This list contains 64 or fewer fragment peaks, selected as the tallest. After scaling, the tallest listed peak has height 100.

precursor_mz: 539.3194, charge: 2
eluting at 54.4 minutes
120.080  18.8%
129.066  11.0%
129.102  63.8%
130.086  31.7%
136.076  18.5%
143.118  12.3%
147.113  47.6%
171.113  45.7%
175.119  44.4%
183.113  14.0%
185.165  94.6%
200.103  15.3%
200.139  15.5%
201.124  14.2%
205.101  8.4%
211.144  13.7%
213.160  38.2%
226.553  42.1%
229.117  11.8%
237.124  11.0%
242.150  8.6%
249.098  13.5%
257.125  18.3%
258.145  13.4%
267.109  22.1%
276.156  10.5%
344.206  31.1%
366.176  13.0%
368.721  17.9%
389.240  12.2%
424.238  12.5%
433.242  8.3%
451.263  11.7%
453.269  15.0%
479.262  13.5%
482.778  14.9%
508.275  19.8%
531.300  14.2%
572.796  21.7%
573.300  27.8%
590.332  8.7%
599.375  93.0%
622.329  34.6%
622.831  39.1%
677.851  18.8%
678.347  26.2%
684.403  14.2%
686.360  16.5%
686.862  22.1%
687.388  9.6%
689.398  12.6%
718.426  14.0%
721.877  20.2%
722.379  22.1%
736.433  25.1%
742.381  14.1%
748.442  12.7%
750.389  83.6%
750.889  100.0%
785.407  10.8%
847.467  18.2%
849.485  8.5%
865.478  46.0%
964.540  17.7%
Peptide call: IVEHPLLEK
Conf.: 0.99
Other contenders: n/a
Mods: none; Calculated monoisotopic mass: 1076.6230 Da; Precursor error: +1.2 ppm; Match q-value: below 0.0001; From protein: Electron transfer flavoprotein, alpha subunit (Ferpe_1162, H9UCL8); Location: 61-69; Protein's organism: Fervidobacterium pennivorans; Specificity: one end was not made by the enzyme
Assigned peaks:
129.102  y1-H2O
130.086  y1-NH3
147.113  y1
185.165  a2
213.160  b2
258.145  y2-H2O
276.156  y2
366.176  int VEH
368.721  y6²⁺
389.240  y3
424.238  y7-H2O²⁺
433.242  y7²⁺
451.263  a4
453.269  int PLLE
479.262  b4
482.778  y8²⁺
599.375  y5
689.398  b6
718.426  y6-H2O
736.433  y6
847.467  y7-H2O
865.478  y7
964.540  y8

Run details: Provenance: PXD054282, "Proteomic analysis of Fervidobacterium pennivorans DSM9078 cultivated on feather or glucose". Sample from Fervidobacterium pennivorans DSM 9078. The study asks which enzymes the thermophilic anaerobe Fervidobacterium pennivorans DSM 9078 uses to degrade chicken feather keratin. Cells were grown with feather or glucose as the sole carbon source, and both the cellular proteome and the exoproteome were analysed by label-free shotgun proteomics. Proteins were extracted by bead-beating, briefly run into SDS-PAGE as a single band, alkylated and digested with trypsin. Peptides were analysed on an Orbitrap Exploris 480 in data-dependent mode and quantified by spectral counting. Sample conditions: strain: DSM 9078; genome: CP003260. Digestion was done with trypsin. Recorded on Orbitrap Exploris 480.